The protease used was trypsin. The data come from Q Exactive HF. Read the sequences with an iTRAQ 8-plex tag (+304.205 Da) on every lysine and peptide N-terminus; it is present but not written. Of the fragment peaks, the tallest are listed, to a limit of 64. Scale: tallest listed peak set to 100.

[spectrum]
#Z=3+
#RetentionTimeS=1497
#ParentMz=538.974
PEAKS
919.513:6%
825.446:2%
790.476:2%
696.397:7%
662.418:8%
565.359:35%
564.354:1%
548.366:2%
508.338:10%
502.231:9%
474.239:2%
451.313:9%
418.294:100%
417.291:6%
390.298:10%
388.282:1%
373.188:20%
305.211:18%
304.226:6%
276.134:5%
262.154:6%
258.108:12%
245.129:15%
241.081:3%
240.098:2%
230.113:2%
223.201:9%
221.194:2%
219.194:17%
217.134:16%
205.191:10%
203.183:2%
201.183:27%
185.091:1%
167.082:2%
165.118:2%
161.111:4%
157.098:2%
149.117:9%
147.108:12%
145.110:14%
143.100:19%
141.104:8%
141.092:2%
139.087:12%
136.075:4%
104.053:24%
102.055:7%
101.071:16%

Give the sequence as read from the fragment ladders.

Neutral precursor mass: 1613.900 Da, from m/z 538.974 at charge 3+.

In the y series, reading runs from the C-terminus and begins at water plus a proton (19.018):
y1 451.313: +432.295 = K(+304.21)
y2 508.338: +57.025 = G
y3 565.359: +57.021 = G
y4 696.397: +131.038 = M
y5 825.446: +129.049 = E
From the final y ion to the whole peptide (MH+): 789.46 = an unresolved gap

b-ion ladder, read starting at the N-terminus, from a single proton (1.007):
b1 418.294: +417.287 = L/I with the terminal +304.21
b3 662.418: +244.124 = a gap that may be F + P, or L/I + M (this step gives no order)
b4 790.476: +128.058 = Q
b5 919.513: +129.037 = E

Putting the steps together: L(244.124 Da)QEMGGK. This is not a full sequence. L = Leu or Ile.

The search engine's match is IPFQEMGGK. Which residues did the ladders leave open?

PF accounts for the 244.124 gap (calc. 244.121).
The whole peptide comes to 1613.906 Da, against 1613.900 measured.

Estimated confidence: 0.99
Interpreted peaks: {"101.071": "imm Q", "102.055": "imm E", "104.053": "imm M", "217.134": "internal-PF-CO", "230.113": "internal-QE-CO", "240.098": "internal-QE-H2O", "245.129": "internal-PF", "258.108": "internal-QE", "276.134": "internal-FQ", "305.211": "whole tag", "373.188": "internal-PFQ", "390.298": "a1", "418.294": "b1", "451.313": "y1", "502.231": "internal-PFQE", "508.338": "y2", "565.359": "y3", "662.418": "b3", "696.397": "y4", "790.476": "b4", "825.446": "y5", "919.513": "b5"}